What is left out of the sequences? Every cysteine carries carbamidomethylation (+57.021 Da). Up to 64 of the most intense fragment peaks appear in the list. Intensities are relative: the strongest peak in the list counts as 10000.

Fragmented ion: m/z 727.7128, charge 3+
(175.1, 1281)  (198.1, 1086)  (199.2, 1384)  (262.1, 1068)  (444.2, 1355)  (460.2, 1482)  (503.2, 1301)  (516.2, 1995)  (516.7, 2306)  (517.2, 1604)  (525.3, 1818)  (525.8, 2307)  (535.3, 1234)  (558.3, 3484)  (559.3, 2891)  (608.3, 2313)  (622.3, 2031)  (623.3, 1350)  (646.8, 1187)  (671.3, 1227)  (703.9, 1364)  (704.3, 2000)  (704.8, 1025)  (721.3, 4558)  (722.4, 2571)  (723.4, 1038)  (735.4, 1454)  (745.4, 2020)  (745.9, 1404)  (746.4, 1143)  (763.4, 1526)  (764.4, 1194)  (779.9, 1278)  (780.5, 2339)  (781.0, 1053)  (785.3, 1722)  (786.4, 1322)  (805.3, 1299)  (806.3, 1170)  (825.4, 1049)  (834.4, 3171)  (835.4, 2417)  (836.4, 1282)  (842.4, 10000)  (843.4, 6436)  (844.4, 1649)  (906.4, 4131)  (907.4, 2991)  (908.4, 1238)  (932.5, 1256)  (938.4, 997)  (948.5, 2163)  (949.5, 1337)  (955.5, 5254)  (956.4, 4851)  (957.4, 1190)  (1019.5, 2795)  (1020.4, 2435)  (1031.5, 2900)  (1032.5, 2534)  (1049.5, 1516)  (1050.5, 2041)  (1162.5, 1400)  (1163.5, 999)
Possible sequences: {"LLGHNGEINTLLGNINWM[Oxidation]R": "99%"}
PTMs: oxidation on M18
Chemical formula: C95H153N29O28S
Calculated mass: 2180.1161 Da
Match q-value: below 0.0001
Source protein: glutamate synthase (ferredoxin) (Tery_0466, Q119A1)
Protein's organism: Trichodesmium erythraeum
Order not shown by the fragments: L1-N5, G6-E7, G13-N14, N16-M18
Interpreted peaks: 175.1 is y(1); 622.3 is y(4); 735.4 is y(5); 906.4 is y(7); 1019.5 is y(8); 535.3 is b(5); 721.3 is b(7); 834.4 is b(8); 948.5 is b(9); 1049.5 is b(10); 525.3 is b(10)^2+; 1162.5 is b(11); 780.5 is b(15)^2+; 704.3 is b(7)-NH3; 1031.5 is b(10)-H2O; 516.2 is b(10)-H2O^2+; 199.2 is a(2); 722.4 is b(7) isotope; 907.4 is y(7) isotope; 1163.5 is b(11) isotope

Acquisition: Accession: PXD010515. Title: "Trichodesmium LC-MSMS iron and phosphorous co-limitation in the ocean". Sample: Trichodesmium erythraeum IMS101. Experimental condition: strain: IMS101. The enzyme used for digestion was trypsin. Data acquired on Orbitrap Fusion. Fragment m/z values are accurate only to about 0.5.